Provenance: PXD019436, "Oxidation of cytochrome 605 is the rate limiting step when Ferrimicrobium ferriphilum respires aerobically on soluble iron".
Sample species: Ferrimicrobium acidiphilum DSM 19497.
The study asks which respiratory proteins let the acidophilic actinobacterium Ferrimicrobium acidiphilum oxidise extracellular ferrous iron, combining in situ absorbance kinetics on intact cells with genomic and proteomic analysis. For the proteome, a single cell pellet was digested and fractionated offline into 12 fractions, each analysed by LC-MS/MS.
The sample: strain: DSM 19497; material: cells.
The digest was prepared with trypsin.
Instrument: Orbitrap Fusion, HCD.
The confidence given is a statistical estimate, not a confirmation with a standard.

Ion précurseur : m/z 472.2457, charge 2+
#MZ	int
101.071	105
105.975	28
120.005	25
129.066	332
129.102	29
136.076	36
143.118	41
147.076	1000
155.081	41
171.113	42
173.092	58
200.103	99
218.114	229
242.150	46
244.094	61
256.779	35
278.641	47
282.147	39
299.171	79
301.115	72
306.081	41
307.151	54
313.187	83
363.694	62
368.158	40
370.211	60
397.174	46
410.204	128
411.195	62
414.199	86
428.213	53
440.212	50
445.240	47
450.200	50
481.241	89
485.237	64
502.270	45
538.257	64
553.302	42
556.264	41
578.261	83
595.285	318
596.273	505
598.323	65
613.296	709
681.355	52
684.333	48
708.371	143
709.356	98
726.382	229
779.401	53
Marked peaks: 147.076: y2, 218.114: y3, 200.103: b2, 313.187: b3, 428.213: b4, 613.296: b6, 726.382: b7, 129.066: y2-H2O, 410.204: b4-H2O, 538.257: b5-H2O, 595.285: b6-H2O, 596.273: b6-NH3, 708.371: b7-H2O, 709.356: b7-NH3, 779.401: b8-H2O, 101.071: a1, 143.118: internal GL-CO, 171.113: internal GL, 242.150: internal GLA, 244.094: internal DQ, 299.171: internal QGL, 301.115: internal DQG, 370.211: internal QGLA, 414.199: internal LDQG
Matches: {"QALDQGLAGA": 0.99}
Formula: C39H66N12O15
Error: -0.2 ppm
Explained intensity: 78%
Bonds covered: 6 of 9
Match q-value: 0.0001
Stretches of unproven order: Q1-A2, Q5-G6, G9-A10